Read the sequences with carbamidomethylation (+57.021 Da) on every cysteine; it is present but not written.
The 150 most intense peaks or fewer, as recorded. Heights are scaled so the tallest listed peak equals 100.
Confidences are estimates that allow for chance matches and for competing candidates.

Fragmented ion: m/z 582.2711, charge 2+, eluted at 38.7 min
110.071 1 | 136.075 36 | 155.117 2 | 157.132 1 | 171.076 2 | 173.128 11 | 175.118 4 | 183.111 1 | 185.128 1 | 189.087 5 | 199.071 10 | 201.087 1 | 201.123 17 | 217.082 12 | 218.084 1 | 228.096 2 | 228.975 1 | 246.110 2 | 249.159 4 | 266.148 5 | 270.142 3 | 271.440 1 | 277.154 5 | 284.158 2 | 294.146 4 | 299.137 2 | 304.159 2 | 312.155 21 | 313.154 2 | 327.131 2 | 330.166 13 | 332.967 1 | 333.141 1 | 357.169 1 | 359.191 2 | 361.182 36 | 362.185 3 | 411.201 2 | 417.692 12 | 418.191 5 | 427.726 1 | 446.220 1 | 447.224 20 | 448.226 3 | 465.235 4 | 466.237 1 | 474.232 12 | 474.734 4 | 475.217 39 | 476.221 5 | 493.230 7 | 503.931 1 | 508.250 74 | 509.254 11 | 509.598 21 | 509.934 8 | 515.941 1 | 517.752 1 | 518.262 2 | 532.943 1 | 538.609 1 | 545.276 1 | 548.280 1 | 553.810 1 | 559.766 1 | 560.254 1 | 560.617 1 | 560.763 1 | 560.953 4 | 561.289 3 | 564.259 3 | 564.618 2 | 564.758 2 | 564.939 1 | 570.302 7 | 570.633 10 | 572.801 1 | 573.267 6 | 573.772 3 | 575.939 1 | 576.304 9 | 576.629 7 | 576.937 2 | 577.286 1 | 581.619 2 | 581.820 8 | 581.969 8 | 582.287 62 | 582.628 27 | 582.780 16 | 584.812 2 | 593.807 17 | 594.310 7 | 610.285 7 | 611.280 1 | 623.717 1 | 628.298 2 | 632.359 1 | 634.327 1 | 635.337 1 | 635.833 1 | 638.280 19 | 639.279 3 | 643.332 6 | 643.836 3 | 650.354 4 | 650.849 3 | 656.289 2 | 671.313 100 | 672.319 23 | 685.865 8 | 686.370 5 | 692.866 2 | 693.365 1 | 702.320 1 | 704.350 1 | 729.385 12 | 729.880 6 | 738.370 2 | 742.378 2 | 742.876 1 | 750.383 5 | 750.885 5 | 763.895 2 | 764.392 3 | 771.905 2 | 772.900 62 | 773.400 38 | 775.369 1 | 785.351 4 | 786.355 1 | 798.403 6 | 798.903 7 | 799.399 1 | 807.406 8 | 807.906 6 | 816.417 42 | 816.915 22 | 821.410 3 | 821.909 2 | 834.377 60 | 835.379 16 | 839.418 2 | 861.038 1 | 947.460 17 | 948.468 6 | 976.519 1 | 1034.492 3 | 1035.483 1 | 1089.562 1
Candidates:
  ESLYYFGER - 99%
Calculated mass: 1162.5295 Da
Precursor mass error: -1.6 ppm
Bond coverage: 8 of 8
Neutral mass: 1162.528 Da
Order not fixed by the main ion series: none
Assignments:
y(5)	671.31
y(4)	508.25
y(6)	834.38
b(4)-H2O	475.22
Y immonium	136.08
y(3)	361.18
y(5) isotope	672.32
b(3)-H2O	312.16
b(5)-H2O	638.28
y(7)	947.46
SL internal	201.12
y(6) isotope	835.38
b(3)	330.17
b(2)	217.08
y(7)(2+)	474.23
y(6)(2+)	417.69
SL-CO internal	173.13
y(4) isotope	509.25
b(2)-H2O	199.07
b(4)	493.23
y(7) isotope	948.47
p-H2O(2+)	573.27
b(4)-H2O isotope	476.22
LY internal	277.15
y(6)(2+) isotope	418.19
a(2)	189.09
b(6)-H2O	785.35
LY-CO internal	249.16
a(4)	465.24
y(1)	175.12
y(7)(2+) isotope	474.73
b(5)-H2O isotope	639.28
y(3) isotope	362.19
p-H2O(2+) isotope	573.77
y(8)	1034.49
y(2)	304.16
b(5)	656.29
YY-CO internal	299.14
YY internal	327.13
a(5)	628.30
b(6)-H2O isotope	786.36
a(4) isotope	466.24
y(8)(2+)	517.75
SL-H2O internal	183.11
b(2) isotope	218.08

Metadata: Recorded for this sample: run type: standard. Acquired with HCD fragmentation. The peptides are synthetic standards.